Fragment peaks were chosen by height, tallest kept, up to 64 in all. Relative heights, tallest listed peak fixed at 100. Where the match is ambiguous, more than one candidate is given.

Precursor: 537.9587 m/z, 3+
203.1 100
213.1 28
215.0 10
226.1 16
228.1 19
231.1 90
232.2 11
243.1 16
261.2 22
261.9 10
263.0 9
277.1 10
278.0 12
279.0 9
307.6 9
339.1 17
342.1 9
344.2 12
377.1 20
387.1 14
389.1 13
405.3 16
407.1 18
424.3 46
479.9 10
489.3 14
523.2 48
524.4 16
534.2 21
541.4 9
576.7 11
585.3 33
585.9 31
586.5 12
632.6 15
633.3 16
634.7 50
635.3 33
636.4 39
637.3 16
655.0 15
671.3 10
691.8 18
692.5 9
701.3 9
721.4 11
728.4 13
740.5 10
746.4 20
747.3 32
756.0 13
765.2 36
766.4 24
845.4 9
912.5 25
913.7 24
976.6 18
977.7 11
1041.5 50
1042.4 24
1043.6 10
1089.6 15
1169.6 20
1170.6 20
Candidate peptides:
1. TEIVKEFELVYNK (prob. 99%)
Theoretical neutral mass: 1610.8556 Da
Precursor error: -0.8 ppm
Backbone bonds with an ion: 10 of 12
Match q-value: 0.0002
Source protein: ATP synthase subunit delta, chloroplastic (ATPD, Q9SSS9)
Position in protein: 136-148
Specificity: one end was not made by the enzyme
Residues the ladder does not order: F7-E8, N12-K13
Identified fragments:
261.2: y2
424.3: y3
523.2: y4
636.4: y5
912.5: y7
1041.5: y8
1169.6: y9
585.3: y9²⁺
634.7: y10²⁺
756.0: y12²⁺
231.1: b2
344.2: b3
976.6: b8
1089.6: b9
243.1: y2-H2O
479.9: b8-H2O²⁺
203.1: a2
524.4: y4 M+1
637.3: y5 M+1
977.7: b8 M+1
1042.4: y8 M+1

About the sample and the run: Biological source: Arabidopsis thaliana. The sample: genotype: DCS6 overexpression (YFP tag); treatment: immunoprecipitation bait DCS6 (YFP tag). The digesting enzyme was trypsin. Acquisition details: instrument Orbitrap Fusion, fragmentation HCD. Expect fragment mass errors of up to 0.5 m/z.